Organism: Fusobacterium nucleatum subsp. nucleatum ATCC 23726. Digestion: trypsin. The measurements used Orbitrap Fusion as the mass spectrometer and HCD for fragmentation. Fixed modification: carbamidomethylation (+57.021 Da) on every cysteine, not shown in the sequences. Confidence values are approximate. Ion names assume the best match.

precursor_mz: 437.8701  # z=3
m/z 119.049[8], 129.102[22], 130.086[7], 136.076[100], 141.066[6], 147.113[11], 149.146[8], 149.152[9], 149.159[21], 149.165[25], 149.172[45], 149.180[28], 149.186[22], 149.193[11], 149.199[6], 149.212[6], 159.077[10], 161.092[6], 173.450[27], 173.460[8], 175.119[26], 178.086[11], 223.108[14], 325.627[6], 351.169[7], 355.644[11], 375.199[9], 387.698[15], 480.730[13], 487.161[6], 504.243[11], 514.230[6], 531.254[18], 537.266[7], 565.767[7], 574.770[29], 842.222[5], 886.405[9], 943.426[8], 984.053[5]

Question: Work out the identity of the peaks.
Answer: y(1) (175.119); y(3) (375.199); y(4) (504.243); y(6) 2+ (387.698); y(8) 2+ (480.730); y(9) 2+ (531.254); y(10) 2+ (574.770); y(7)-NH3 (886.405); y(8)-NH3 (943.426); y(10)-H2O 2+ (565.767); a(2) (223.108); int TG-H2O (141.066); int TG (159.077); imm Y (136.076)

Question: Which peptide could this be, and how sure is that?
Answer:
* YSTGENREAER [very strong, 99%]

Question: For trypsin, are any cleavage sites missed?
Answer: 1; cleavage was missed after R7.

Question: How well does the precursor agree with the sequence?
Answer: Calc. m/z 437.8690, error +2.6 ppm.

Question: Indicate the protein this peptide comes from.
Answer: Uncharacterized protein FN1951 (FN1951, Q8RHQ2), residues 84 to 94.

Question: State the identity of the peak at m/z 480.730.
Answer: Peak m/z 480.730 -> y(8) 2+: the last 8 residues (GENREAER), charge 2+.